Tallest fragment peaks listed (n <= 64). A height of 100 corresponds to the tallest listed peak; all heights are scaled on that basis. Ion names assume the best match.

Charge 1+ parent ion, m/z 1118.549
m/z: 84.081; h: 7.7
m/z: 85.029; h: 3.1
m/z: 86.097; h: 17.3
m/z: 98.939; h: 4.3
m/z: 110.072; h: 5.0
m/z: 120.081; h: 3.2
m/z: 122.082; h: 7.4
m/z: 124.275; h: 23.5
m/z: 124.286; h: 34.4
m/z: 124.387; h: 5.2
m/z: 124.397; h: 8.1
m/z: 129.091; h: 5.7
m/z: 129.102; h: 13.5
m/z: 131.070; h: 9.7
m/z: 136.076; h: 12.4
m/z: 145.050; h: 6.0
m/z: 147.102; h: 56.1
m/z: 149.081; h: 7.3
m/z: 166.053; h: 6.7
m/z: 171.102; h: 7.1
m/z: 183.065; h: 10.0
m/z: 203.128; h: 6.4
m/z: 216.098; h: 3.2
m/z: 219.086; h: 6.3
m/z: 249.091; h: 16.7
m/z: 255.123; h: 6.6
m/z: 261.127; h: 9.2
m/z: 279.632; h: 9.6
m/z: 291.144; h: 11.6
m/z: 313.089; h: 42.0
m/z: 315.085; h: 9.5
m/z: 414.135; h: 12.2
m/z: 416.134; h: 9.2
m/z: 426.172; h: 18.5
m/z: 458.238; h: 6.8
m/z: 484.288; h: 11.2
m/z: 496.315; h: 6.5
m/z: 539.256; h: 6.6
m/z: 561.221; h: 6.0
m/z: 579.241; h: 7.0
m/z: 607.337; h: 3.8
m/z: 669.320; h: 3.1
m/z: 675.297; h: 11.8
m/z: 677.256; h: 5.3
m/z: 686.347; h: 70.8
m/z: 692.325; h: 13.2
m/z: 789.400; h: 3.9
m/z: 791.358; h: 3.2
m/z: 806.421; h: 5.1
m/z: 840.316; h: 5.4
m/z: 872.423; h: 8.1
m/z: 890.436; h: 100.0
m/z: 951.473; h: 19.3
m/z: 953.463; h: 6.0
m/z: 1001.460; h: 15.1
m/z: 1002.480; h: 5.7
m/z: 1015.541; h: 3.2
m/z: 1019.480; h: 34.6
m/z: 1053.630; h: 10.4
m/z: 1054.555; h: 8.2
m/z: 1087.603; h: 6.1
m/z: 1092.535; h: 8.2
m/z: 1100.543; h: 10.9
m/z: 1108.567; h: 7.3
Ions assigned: 890.44 y7; 686.35 b6; 1019.48 y8; 1001.46 b8; 484.29 b4; 1100.54 parent-H2O; 872.42 b7; 458.24 int VRSD; 791.36 y6; 669.32 b6-NH3
Rank 1: VEVRSDWEV, 99%
Calculated monoisotopic mass: 1117.5404 Da
Backbone bonds with an ion: 7 of 8
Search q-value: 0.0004
Protein: Eukaryotic translation initiation factor 3 subunit D (EIF3D, O15371)
Protein's organism: Homo sapiens
Order not fixed by the main ion series: S5-D6

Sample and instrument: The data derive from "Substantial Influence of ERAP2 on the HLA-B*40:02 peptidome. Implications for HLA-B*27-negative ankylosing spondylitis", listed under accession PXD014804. Taxonomy: Homo sapiens. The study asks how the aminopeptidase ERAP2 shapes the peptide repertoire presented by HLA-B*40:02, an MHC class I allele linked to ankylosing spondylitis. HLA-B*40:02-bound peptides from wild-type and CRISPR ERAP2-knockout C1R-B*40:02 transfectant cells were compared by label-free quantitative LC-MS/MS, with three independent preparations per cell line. Sample details: strain: HMy2.C1R transfected with HLA-B*40:02; material: B lymphoblastoid cells; extract: HLA class I-bound peptides (W6/32 immunoaffinity, acid elution). The peptides were measured without protease digestion. Measured on Q Exactive (HCD).